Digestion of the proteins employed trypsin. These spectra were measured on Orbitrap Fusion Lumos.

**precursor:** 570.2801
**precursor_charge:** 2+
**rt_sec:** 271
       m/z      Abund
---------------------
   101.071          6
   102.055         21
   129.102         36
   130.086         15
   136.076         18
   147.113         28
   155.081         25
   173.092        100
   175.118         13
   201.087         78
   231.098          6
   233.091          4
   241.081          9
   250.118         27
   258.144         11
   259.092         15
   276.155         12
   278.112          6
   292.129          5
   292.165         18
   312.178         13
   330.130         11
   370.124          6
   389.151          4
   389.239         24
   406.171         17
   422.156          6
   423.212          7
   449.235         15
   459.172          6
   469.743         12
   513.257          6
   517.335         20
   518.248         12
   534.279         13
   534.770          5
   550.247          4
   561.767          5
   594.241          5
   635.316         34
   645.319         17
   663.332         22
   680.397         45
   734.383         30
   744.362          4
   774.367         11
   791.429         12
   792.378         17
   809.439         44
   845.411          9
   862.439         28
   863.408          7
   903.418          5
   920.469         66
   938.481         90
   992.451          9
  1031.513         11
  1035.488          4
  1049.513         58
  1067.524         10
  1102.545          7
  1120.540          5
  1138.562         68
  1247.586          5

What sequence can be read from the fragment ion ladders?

The precursor at m/z 570.2801, charge 2+, has a neutral mass of 1138.546 Da.

Here is the y series, read from the C-terminus and starting from water plus a proton (19.018):
y1 175.118: +156.100 = R
y2 312.178: +137.060 = H
y3 449.235: +137.057 = H
y4 635.316: +186.081 = W
y5 734.383: +99.067 = V
y6 862.439: +128.056 = Q
From the end of the y ladder to the whole peptide (MH+): 277.11 = a gap that fits N + Y (order open)

Beginning at a proton (1.007), read the b ions from the N-terminus:
b2 278.112: +277.105 = a gap that fits N + Y (order open)
b3 406.171: +128.059 = Q

Partial sequence: <gap 277.105>QVWHHR.

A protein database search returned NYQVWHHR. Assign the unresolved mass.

The gap of 277.105 is NY, calculated 277.106.
Its calculated mass is 1138.542 Da, and the precursor gives 1138.546.

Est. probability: 99%
Peak labels: y_1 175.118 | y_2 312.178 | y_3 449.235 | y_4 635.316 | y_5 734.383 | y_6 862.439 | y_7++ 513.257 | b_2 278.112 | b_3 406.171 | y_6-NH3 845.411 | y_6-NH3++ 423.212 | a_2 250.118 | parent-NH3++ 561.767 | imm(Q) 101.071 | imm(Y) 136.076
Likely co-fragmented peptide: AEEEYKLEK/2 at m/z 569.79, with y_1 147.113 | b_2 201.087 | y_2 276.155 | b_3 330.130 | y_3 389.239 | b_4 459.172 | y_4 517.335 | y_5 680.397 | y_6 809.439 | b_7 863.408 | y_7 938.481 | b_8 992.451 | y_8 1067.524